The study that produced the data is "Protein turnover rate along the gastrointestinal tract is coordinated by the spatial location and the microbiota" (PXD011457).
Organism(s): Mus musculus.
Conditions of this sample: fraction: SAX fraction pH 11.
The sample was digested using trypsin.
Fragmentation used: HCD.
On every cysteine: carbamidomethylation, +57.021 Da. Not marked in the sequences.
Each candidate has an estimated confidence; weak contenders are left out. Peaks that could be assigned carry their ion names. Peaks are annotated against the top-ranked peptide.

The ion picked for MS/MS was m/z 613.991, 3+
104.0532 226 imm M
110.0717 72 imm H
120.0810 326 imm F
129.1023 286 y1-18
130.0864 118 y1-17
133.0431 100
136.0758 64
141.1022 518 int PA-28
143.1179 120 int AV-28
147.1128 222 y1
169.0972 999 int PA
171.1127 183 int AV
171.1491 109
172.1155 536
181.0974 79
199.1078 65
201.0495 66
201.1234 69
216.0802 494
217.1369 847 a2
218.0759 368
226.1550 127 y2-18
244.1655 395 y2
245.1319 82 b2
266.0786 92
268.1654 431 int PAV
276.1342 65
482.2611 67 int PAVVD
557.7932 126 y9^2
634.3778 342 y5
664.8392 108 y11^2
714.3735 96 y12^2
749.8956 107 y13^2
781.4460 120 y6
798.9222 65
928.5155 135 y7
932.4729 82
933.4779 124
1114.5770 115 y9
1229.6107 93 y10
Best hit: MIPAVVDGEFFPRHPK (confidence 99%)
Molecular formula: C86H130N22O21S | Calculated mass: 1838.9502 Da | Intensity explained: 72% | Cleavages seen: 11 of 15 | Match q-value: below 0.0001 | Neutral mass: 1838.951 Da | Stretches of unproven order: M1-I2, G8-E9, P12-H14